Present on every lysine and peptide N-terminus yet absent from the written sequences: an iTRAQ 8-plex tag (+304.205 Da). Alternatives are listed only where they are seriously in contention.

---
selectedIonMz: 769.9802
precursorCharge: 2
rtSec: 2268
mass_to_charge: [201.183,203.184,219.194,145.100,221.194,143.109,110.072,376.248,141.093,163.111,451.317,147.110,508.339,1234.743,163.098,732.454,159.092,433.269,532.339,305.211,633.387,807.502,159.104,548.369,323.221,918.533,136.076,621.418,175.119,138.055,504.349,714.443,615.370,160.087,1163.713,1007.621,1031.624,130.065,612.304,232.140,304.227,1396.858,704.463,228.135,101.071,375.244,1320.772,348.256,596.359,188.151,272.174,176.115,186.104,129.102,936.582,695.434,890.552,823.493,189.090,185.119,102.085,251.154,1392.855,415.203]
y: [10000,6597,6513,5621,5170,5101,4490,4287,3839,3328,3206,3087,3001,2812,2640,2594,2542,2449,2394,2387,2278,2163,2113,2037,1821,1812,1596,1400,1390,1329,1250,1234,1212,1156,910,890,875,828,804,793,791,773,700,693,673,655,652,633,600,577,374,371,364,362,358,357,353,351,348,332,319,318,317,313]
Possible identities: {"AGVTVWLGK": "confident, 99%"}
Mods: only the fixed ones
Formula: C58[13C]14H119N17[15N]2O17
Monoisotopic mass: 1537.9442 Da
Precursor mass error: +1.1 ppm
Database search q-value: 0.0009
Stretches of unproven order: none
Interpreted peaks: 159.09 = imm W; 305.21 = whole tag; 348.26 = a1; 376.25 = b1; 433.27 = b2; 451.32 = y1; 504.35 = a3; 508.34 = y2; 532.34 = b3; 615.37 = b4-18; 621.42 = y3; 633.39 = b4; 704.46 = a5; 714.44 = b5-18; 732.45 = b5; 807.50 = y4; 918.53 = b6; 1007.62 = y6; 1031.62 = b7; 1163.71 = y8

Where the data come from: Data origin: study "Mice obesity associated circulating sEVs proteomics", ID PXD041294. The sample: organism: Mus musculus; strain: C57BL/6; material: circulating small extracellular vesicles from blood; extract: ultracentrifugation-purified small extracellular vesicles, tryptic peptides; diet: control diet and high fat diet samples mixed (iTRAQ). Digestion protease: trypsin. MS instrument: Q Exactive.